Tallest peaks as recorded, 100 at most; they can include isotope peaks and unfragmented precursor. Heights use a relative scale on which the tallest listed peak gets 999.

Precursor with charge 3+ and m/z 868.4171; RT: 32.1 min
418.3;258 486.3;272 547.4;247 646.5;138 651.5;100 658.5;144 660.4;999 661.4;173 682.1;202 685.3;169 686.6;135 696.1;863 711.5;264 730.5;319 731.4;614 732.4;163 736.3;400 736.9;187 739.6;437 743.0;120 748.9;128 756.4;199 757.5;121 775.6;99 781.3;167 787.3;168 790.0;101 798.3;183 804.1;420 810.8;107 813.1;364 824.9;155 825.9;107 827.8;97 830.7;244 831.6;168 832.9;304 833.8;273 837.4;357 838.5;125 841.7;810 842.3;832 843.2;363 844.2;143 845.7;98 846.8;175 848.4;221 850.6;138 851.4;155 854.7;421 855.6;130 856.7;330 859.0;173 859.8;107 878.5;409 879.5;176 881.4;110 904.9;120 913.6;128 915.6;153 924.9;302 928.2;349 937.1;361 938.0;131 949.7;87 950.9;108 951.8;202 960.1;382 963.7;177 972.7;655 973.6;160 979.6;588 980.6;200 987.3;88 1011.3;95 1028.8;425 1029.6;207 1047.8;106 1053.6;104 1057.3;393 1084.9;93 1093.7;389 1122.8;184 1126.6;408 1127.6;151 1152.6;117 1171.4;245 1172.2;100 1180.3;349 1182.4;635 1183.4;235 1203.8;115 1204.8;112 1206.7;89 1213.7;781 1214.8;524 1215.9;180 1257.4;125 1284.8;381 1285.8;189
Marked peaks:
- 418.3: y4
- 547.4: y5
- 660.4: y6
- 731.4: y7
- 878.5: y8
- 979.6: y9
- 1126.6: y10
- 1213.7: y11
- 1284.8: y12
- 711.5: y13++
- 832.9: y15++
- 924.9: y17++
- 960.1: y18++
- 1057.3: y20++
- 1122.8: y21++
- 1180.3: y22++
- 685.3: b6
- 756.4: b7
- 1053.6: b10
- 696.1: b13++
- 739.6: b14++
- 813.1: b15++
- 937.1: b17++
- 972.7: b18++
- 1093.7: b20++
- 1028.8: y19++ or b19++
- 661.4: y6 isotope
- 732.4: y7 isotope
- 757.5: b7 isotope
- 879.5: y8 isotope
- 980.6: y9 isotope
- 1127.6: y10 isotope
- 1214.8: y11 isotope
- 1285.8: y12 isotope
First choice: LMDMGHASPIEHASFTFAIEGVSR
Estimated probability: 0.99
Elemental formula: C114H175N31O35S2
Calculated monoisotopic mass: 2602.2308 Da
Error: -0.5 ppm
Backbone bonds with an ion: 17 of 23
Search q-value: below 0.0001
Observed mass: 2602.229 Da
Residues the ladder does not order: L1-M2, G5-H6, S8-P9, G21-R24

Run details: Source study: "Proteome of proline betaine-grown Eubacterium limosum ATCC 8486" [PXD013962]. The material is from Eubacterium limosum. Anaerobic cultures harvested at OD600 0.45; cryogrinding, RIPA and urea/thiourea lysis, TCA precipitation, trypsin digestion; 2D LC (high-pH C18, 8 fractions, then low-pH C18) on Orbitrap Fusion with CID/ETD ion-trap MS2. Experimental condition: strain: ATCC 8486; material: cells; medium: defined medium with 50 mM proline betaine; treatment: growth substrate proline betaine. Enzyme: trypsin. Mass spectrometer: Orbitrap Fusion. Expect fragment mass errors of up to 0.5 m/z.